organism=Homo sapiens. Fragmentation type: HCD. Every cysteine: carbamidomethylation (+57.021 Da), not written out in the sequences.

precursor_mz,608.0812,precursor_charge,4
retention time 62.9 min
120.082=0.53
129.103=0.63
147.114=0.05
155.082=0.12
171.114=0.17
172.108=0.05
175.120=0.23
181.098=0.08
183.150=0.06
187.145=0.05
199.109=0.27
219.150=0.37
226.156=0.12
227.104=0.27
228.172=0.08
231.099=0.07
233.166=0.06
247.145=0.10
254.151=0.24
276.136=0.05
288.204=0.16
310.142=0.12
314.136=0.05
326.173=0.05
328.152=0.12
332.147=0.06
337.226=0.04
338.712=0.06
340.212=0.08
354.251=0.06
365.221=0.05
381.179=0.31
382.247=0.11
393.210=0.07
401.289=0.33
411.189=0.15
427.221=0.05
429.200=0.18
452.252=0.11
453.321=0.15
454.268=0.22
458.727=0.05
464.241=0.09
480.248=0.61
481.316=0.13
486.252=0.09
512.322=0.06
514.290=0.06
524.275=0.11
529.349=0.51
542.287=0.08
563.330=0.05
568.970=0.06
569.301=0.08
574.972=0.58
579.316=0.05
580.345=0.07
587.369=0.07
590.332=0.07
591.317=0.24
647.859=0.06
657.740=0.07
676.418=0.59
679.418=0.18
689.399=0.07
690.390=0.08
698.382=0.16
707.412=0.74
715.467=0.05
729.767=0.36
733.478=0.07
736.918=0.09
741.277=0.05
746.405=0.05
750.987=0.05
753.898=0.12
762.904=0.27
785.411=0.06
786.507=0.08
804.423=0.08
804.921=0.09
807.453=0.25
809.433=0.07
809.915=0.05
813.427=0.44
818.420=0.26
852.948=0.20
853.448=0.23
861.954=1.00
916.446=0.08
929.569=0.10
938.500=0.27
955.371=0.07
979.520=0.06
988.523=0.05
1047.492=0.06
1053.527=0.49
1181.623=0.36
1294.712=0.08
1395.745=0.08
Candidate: KVPEPGVPTETIKDMMFQLLR
Confidence in the match: almost certain, 99%
PTMs: none; Molecular formula: C109H181N27O31S2; Calculated mass: 2428.2858 Da; Explained intensity: 72%; Neutral mass: 2428.296 Da; Order taken from the database: K1-V2, P3-E4, P5-V7
Marked peaks:
175.120  y1
288.204  y2
401.289  y3
529.349  y4
676.418  y5
338.712  y5^2
807.453  y6
938.500  y7
1053.527  y8
1181.623  y9
591.317  y9^2
1294.712  y10
647.859  y10^2
1395.745  y11
698.382  y11^2
762.904  y12^2
813.427  y13^2
861.954  y14^2
574.972  y14^3
988.523  y17^2
228.172  b2
454.268  b4
707.412  b7
746.405  b14^2
512.322  y4-17
753.898  y12-18^2
804.423  y13-18^2
804.921  y13-17^2
852.948  y14-18^2
853.448  y14-17^2
979.520  y17-18^2
590.332  b6-18
689.399  b7-18
690.390  b7-17
679.418  a7
155.082  internal PG
171.114  internal PT-28
181.098  internal PT-18
199.109  internal PT
227.104  internal PE
231.099  internal TE
254.151  internal PGV
276.136  internal FQ
310.142  internal PTE-18
314.136  internal TET-18
326.173  internal VPE
328.152  internal PTE
332.147  internal TET
381.179  internal PEPG
427.221  internal VPTE
429.200  internal PTET
452.252  internal PGVPT
480.248  internal PEPGV
542.287  internal PTETI
120.082  imm. F